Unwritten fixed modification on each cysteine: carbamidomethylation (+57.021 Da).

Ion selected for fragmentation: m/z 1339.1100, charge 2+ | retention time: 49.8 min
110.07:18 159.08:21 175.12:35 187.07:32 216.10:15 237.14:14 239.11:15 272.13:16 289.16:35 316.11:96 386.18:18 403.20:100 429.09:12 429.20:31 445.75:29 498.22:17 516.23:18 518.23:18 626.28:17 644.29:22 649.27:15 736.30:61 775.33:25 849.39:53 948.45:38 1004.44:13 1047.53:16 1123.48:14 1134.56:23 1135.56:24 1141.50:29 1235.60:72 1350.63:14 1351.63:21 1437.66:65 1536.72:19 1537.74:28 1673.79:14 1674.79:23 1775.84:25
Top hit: DAELSQMQTHVSDTSVVLSMDNNR (near certain)
Mods: none; Formula: C107H177N33O43S2; Mass error: -2.4 ppm; Backbone bonds with an ion: 21 of 23; Measured neutral mass: 2676.205 Da; Residues the ladder does not order: D1-A2, Q8-T9
Explained peaks: y1 (175.12); y2 (289.16); y3 (403.20); y4 (518.23); y5 (649.27); y6 (736.30); y7 (849.39); y8 (948.45); y9 (1047.53); y10 (1134.56); y11 (1235.60); y12 (1350.63); y13 (1437.66); y14 (1536.72); y15 (1673.79); b2 (187.07); b3 (316.11); b4 (429.20); b5 (516.23); b6 (644.29); b7 (775.33); b9 (1004.44); b10 (1141.50); y2-NH3 (272.13); y3-NH3 (386.18); b5-H2O (498.22); b6-H2O (626.28); b10-H2O (1123.48); a2 (159.08); SQ internal (216.10); HV internal (237.14); TH internal (239.11); immonium H (110.07); y10 iso1 (1135.56); y12 iso1 (1351.63); y14 iso1 (1537.74); y15 iso1 (1674.79)

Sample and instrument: organism=Homo sapiens. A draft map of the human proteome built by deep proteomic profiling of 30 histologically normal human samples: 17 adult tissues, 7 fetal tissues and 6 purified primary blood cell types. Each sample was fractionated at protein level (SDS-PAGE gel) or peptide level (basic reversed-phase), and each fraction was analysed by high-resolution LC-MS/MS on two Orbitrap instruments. Recorded for this sample: clinical group: histologically normal; time: adult; material: esophagus; extract: SDS-PAGE gel protein fractionation; method: gel fractionation, LTQ Orbitrap Velos; fraction: 10. The method of fragmentation was HCD.